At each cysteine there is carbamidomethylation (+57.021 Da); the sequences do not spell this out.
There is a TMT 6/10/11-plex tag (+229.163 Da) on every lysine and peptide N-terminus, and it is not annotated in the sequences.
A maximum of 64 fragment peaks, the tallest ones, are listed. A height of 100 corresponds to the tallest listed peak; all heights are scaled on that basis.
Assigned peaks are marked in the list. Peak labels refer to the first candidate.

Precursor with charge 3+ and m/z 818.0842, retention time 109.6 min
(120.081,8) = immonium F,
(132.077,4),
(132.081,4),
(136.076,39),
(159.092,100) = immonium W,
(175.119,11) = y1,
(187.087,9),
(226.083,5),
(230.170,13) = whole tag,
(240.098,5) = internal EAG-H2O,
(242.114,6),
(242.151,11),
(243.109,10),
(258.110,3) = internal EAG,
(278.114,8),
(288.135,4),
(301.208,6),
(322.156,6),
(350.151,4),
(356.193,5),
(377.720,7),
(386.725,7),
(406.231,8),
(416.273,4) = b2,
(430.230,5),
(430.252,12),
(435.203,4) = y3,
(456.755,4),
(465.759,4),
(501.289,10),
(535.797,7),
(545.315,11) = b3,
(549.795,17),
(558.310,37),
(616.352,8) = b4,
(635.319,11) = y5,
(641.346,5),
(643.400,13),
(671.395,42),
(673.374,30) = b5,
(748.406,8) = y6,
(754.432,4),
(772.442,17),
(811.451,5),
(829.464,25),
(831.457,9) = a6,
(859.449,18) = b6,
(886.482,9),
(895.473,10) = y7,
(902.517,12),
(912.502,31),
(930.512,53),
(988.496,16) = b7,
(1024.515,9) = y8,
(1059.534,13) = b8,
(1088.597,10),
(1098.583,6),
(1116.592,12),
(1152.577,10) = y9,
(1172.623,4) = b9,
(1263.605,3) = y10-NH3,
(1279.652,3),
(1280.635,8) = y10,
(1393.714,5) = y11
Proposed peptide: SVEAGWEALQQEFISLMER (almost certain)
Molecular formula: C106[13C]4H171N26[15N]O34S | Cleavages seen: 15 of 18 | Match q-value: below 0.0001 | Precursor neutral mass: 2451.231 Da

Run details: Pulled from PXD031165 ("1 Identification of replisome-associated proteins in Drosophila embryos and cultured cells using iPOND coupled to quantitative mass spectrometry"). Origin (species): Drosophila melanogaster. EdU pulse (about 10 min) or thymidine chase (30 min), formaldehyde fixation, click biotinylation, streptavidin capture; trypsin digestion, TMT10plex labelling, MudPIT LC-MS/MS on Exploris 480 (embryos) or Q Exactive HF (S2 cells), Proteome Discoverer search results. Sample details: extract: iPOND streptavidin pull-down of EdU-labelled nascent chromatin; multiplexed conditions: EdU pulse and thymidine chase replicates. Digestion: trypsin. Peptide fragmentation: HCD.